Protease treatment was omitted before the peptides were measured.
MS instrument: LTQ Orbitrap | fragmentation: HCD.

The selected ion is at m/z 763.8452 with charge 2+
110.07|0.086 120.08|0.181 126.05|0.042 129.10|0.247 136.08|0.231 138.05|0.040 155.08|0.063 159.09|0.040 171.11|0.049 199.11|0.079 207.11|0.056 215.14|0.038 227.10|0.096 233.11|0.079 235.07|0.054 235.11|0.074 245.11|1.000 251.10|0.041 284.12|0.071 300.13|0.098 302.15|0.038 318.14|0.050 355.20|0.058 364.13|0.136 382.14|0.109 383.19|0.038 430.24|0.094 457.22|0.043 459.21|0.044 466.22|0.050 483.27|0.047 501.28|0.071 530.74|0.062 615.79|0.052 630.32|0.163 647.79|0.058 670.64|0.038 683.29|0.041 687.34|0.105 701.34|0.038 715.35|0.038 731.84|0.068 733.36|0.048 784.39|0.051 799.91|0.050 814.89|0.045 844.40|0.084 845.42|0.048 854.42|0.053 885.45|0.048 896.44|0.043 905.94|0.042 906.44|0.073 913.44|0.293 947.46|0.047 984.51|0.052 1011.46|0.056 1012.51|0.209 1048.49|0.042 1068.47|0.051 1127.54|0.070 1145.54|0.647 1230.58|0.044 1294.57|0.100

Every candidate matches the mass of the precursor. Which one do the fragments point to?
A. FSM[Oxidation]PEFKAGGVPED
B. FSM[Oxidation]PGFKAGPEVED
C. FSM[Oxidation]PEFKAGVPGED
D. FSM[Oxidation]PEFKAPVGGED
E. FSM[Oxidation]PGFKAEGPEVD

The answer is FSM[Oxidation]PGFKAEGPEVD, option E. Matching the b and y ions to the spectrum gives 7 for A, 6 for B, 5 for C, 4 for D and 12 for E.

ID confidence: confident
Peaks accounted for:
1145.54,y11
120.08,immonium F
630.32,internal PGFKAE
364.13,b3-H2O
382.14,b3
1294.57,b12
430.24,internal PGFK
844.40,y8
233.11,y2
235.11,b2
501.28,internal PGFKA
284.12,internal EGP
1127.54,y11-H2O
731.84,precursor-CH4SO^2
647.79,b12^2
207.11,a2
1011.46,b9
1068.47,b10
318.14,b3-CH4SO
947.46,b9-CH4SO
459.21,y4
1048.49,y10
683.29,b6
302.15,internal PGF
383.19,internal GPEV